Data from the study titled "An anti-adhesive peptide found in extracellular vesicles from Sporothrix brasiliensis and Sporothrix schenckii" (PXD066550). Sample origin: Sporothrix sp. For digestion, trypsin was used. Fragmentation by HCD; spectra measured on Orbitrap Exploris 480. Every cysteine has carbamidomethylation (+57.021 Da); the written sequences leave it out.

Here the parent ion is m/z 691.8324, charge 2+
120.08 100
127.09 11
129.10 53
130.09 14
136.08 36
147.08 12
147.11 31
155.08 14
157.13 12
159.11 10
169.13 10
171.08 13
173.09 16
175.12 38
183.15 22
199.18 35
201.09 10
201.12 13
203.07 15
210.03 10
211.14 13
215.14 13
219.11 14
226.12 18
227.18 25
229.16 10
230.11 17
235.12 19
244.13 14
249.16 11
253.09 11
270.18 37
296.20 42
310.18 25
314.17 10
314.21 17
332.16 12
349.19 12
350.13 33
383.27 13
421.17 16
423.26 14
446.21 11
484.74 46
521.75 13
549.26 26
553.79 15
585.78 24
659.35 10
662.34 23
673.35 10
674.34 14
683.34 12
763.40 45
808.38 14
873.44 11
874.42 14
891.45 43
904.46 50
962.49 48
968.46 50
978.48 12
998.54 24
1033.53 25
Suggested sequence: SDFAAQTLAESSR (confidence 0.99)
PTMs: none; Chemical formula: C57H91N17O23; Precursor mass error: +2.1 ppm; Explained intensity: 33%; Bonds covered: 9 of 12; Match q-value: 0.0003; From protein: Protein transport protein sec20 (SEC20, A0ABP0B0N4)
Matched peaks: 175.12 is y(1), 349.19 is y(3), 549.26 is y(5), 662.34 is y(6), 763.40 is y(7), 891.45 is y(8), 962.49 is y(9), 1033.53 is y(10), 203.07 is b(2), 350.13 is b(3), 421.17 is b(4), 873.44 is y(8)-H2O, 874.42 is y(8)-NH3, 314.17 is int. LAE, 120.08 is F immonium